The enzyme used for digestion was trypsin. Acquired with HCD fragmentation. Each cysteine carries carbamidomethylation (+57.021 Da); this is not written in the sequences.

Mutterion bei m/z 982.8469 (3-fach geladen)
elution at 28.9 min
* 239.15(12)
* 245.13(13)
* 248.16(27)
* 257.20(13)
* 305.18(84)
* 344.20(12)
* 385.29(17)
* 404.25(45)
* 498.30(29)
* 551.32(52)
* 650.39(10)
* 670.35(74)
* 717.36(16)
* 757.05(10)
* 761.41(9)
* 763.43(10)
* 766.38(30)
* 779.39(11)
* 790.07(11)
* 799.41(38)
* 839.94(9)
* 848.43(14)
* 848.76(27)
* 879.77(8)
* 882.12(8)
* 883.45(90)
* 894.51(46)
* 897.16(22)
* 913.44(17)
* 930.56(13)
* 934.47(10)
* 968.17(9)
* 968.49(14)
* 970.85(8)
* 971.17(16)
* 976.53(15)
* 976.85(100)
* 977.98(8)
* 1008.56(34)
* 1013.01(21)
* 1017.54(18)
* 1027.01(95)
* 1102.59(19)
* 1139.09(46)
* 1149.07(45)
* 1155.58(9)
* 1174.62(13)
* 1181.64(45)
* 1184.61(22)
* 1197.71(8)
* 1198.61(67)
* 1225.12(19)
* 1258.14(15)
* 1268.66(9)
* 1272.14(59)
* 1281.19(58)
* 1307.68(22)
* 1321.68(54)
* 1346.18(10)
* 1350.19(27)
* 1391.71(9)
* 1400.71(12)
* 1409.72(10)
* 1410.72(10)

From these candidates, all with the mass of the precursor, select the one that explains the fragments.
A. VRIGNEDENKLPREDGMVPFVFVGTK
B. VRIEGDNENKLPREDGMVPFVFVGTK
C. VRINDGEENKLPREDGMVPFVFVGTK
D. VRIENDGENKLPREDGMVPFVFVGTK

Pick B, VRIEGDNENKLPREDGMVPFVFVGTK. Tally of matched b and y ions: 22 for A, 26 for B, 22 for C and 24 for D.

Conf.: very high, 99%
Peak labels: 239.15 -> b2-NH3, 245.13 -> internal PF, 248.16 -> y2, 305.18 -> y3, 344.20 -> internal VPF, 404.25 -> y4, 498.30 -> b4, 551.32 -> y5, 650.39 -> y6, 670.35 -> b6, 761.41 -> b13 2+, 766.38 -> b7-H2O, 839.94 -> y15 2+, 883.45 -> b15 2+, 894.51 -> y8, 913.44 -> b8, 976.85 -> p-H2O 3+, 1017.54 -> y18 2+, 1027.01 -> b18 2+, 1139.09 -> y20 2+, 1149.07 -> b20 2+, 1155.58 -> b10, 1181.64 -> y11, 1198.61 -> b21 2+, 1225.12 -> y22 2+, 1268.66 -> b11, 1272.14 -> b22 2+, 1321.68 -> b23 2+, 1346.18 -> y24 2+, 1350.19 -> b24 2+, 1391.71 -> b25-H2O 2+, 1400.71 -> b25 2+